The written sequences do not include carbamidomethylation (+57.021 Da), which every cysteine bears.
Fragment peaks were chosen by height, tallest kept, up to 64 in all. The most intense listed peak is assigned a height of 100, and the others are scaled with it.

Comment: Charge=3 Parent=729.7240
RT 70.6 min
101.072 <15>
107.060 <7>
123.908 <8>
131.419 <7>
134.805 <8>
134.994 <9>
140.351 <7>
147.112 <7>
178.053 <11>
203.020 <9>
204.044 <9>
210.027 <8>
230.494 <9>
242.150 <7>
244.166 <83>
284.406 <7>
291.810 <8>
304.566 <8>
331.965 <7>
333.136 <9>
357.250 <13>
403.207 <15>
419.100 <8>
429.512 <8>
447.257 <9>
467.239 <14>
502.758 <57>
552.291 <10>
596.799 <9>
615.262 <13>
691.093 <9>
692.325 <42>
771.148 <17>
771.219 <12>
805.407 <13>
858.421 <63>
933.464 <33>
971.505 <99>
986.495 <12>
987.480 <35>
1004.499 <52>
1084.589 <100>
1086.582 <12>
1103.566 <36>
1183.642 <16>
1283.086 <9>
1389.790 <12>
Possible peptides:
1. QGLETYLQAVILENEELPK: secure
Modifications: none
Molecular formula: C98H159N23O33
Monoisotopic mass: 2186.1471 Da
Cleavages seen: 10 of 18
Organism: Homo sapiens
Neutral mass: 2186.150 Da
Stretches of unproven order: Q1-Y6, E13-E16
Annotated peaks:
101.072 <15> = a1
107.060 <7> = ?
123.908 <8> = ?
131.419 <7> = ?
134.805 <8> = ?
134.994 <9> = ?
140.351 <7> = ?
147.112 <7> = y1
178.053 <11> = ?
203.020 <9> = ?
204.044 <9> = ?
210.027 <8> = ?
230.494 <9> = ?
242.150 <7> = int(LQ)
244.166 <83> = y2
284.406 <7> = ?
291.810 <8> = ?
304.566 <8> = ?
331.965 <7> = ?
333.136 <9> = ?
357.250 <13> = y3
403.207 <15> = ?
419.100 <8> = ?
429.512 <8> = ?
447.257 <9> = ?
467.239 <14> = ?
502.758 <57> = ?
552.291 <10> = ?
596.799 <9> = ?
615.262 <13> = ?
691.093 <9> = ?
692.325 <42> = b6
771.148 <17> = ?
771.219 <12> = ?
805.407 <13> = b7
858.421 <63> = y7
933.464 <33> = b8
971.505 <99> = y8
986.495 <12> = b9-H2O
987.480 <35> = b9-NH3
1004.499 <52> = b9
1084.589 <100> = y9
1086.582 <12> = ?
1103.566 <36> = b10
1183.642 <16> = y10
1283.086 <9> = ?
1389.790 <12> = ?

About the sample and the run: The sample was obtained from Homo sapiens. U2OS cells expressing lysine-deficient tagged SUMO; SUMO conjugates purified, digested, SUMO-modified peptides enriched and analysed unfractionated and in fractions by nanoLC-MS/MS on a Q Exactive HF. Sample details: strain: U2OS; material: cells; method: Q Exactive HF; fraction: F3. Proteins were proteolysed with trypsin. Peptides were fragmented with HCD.